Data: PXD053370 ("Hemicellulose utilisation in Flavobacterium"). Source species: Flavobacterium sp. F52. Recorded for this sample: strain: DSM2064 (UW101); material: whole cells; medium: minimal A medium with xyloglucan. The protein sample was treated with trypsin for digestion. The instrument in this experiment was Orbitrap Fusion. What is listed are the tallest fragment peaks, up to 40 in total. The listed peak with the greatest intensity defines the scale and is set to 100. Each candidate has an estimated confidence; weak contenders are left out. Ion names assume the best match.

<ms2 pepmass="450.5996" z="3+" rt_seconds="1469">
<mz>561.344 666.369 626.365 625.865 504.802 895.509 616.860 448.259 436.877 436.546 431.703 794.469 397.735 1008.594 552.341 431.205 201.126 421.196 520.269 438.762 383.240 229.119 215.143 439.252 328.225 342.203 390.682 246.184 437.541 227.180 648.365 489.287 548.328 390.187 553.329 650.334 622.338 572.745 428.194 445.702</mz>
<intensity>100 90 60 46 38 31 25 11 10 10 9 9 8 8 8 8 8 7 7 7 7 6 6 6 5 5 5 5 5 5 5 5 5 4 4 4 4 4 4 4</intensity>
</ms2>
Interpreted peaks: 246.184 = y2 +VK, 383.240 = y3 +H, 666.369 = y5 +PW, 794.469 = y6 +K, 397.735 = y6++, 895.509 = y7 +T, 448.259 = y7++, 1008.594 = y8 +L, 504.802 = y8++, 561.344 = y9++ +I, 625.865 = y10++ +E, 229.119 = b2 +VE, 342.203 = b3 +I, 439.252 = y7-H2O++, 552.341 = y9-H2O++, 616.860 = y10-H2O++, 201.126 = a2, 421.196 = PWH internal, 520.269 = PWHV internal, 626.365 = y10++ isotope
Sequence: VEILTKPWHVK
Certainty: high
Precursor error: -7.2 ppm | Share of listed intensity explained: 81% | Bond coverage: 8 of 10 | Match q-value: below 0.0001 | Precursor neutral mass: 1348.777 Da